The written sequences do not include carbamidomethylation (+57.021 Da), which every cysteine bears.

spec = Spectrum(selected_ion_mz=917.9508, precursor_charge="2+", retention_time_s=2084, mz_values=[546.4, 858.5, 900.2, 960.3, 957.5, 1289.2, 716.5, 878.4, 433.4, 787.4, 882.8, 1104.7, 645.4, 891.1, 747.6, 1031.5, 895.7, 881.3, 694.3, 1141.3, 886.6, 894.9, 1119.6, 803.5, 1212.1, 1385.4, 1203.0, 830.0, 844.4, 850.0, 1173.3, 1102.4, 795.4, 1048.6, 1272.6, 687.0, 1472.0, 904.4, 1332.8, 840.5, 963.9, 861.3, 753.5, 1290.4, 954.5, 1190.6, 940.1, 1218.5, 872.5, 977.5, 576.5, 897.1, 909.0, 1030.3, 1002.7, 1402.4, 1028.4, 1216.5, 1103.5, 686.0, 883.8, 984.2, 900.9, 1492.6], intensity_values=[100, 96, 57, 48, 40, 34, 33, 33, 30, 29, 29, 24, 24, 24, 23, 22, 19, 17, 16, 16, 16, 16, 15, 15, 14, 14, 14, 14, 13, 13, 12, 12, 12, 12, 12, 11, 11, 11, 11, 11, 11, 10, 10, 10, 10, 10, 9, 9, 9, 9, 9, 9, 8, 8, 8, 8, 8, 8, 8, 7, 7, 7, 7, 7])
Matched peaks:
- 433.4: y4
- 546.4: y5 +L
- 645.4: y6 +V
- 716.5: y7 +A
- 787.4: y8 +A
- 858.5: y9 +A
- 957.5: y10 +V
- 1104.7: y11 +F
- 1332.8: y13 +NN
- 878.4: b7
- 977.5: b8 +V
- 1048.6: b9 +A
- 1119.6: b10 +A
- 1190.6: b11 +A
- 840.5: y9-H2O
- 861.3: b7-NH3
- 1031.5: b9-NH3
- 1102.4: b10-NH3
- 1272.6: b12-NH3
- 909.0: prec-H2O^2
- 1103.5: b10-NH3 13C
Putative IDs:
  CINDNNFVAAAVLSGNR, probability 99%
PTMs: only the fixed ones
Protein: Aconitate hydratase (Tb10.61.2880, Q388J9)
Species: Trypanosoma brucei
Precursor neutral mass: 1833.887 Da
Order taken from the database: C1-D4, S14-R17

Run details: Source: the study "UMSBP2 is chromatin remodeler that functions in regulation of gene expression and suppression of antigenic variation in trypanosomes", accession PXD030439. The sample analysed here came from Trypanosoma brucei. Sample details: material: cell lysate; treatment: affinity pull-down with TbUMSBP2 bait; extract: high-salt eluate, SDS-PAGE gel band, tryptic digest. Cleaved with trypsin. Instrument used: LTQ Orbitrap. Fragmentation used: CID. Expect fragment mass errors of up to 0.5 m/z.